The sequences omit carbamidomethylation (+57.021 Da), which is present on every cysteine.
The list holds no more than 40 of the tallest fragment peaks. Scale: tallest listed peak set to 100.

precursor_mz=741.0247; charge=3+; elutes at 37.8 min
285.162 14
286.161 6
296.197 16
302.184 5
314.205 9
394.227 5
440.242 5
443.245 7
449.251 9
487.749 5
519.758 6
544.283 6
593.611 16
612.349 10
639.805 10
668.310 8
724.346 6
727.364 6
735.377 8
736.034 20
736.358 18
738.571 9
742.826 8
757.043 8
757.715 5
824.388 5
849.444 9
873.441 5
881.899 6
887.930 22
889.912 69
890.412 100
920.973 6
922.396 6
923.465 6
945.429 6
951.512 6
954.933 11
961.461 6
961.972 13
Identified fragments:
612.35	y5
889.91	y16^2+
314.21	b3
443.25	b4
945.43	y17-H2O^2+
296.20	b3-H2O
890.41	y16^2+ 13C
Assignment: LSIEPGAEFTATCTMLTHNK
Estimated confidence: low, 60%
Precursor neutral mass: 2220.052 Da

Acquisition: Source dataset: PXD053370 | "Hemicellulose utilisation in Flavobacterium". organism=Flavobacterium sp. F52. Sample details: strain: DSM2064 (UW101); material: whole cells; medium: minimal A medium with glucose. For digestion, trypsin was used. Tandem mass spectra were obtained on Orbitrap Fusion.